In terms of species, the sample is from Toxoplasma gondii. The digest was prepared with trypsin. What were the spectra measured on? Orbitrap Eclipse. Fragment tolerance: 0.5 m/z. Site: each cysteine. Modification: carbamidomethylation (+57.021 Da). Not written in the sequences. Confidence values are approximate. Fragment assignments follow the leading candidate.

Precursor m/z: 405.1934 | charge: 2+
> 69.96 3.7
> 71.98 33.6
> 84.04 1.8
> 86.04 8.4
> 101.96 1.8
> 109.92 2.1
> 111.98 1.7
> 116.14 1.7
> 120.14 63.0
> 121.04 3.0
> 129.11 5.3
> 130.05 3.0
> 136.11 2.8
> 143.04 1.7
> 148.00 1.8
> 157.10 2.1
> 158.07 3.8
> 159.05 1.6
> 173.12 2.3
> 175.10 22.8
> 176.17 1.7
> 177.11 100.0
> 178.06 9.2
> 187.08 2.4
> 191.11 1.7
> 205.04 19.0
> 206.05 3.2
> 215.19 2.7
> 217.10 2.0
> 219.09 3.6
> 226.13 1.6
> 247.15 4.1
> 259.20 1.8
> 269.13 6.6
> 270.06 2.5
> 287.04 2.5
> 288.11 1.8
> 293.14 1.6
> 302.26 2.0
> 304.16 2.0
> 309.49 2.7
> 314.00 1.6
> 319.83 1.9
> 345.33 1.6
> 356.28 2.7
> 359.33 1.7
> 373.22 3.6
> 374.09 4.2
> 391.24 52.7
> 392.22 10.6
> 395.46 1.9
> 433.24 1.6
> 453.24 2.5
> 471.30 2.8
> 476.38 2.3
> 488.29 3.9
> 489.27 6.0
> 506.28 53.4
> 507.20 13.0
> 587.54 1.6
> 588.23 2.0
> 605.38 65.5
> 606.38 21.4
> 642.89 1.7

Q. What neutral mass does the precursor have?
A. The expression (m/z − 1.00728) × 2 evaluates to 808.372 Da.

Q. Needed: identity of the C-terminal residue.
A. R (arginine).

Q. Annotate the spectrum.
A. 175.10 y1, 391.24 y3, 506.28 y4, 605.38 y5, 205.04 b2, 157.10 y1-H2O, 158.07 y1-NH3, 373.22 y3-H2O, 588.23 y5-NH3, 187.08 b2-H2O, 177.11 a2, 71.98 imm V, 120.14 imm F, 392.22 y3 13C, 507.20 y4 13C, 606.38 y5 13C

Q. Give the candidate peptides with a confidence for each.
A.
* GFVDSER [secure]

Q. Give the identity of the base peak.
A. For m/z 177.11, the assignment is a2: the first 2 residues (GF), charge 1+, minus CO.

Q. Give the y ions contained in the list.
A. y1, y3, y4 and y5.

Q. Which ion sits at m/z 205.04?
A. What appears at m/z 205.04 is b2, namely the first 2 residues (GF), charge 1+.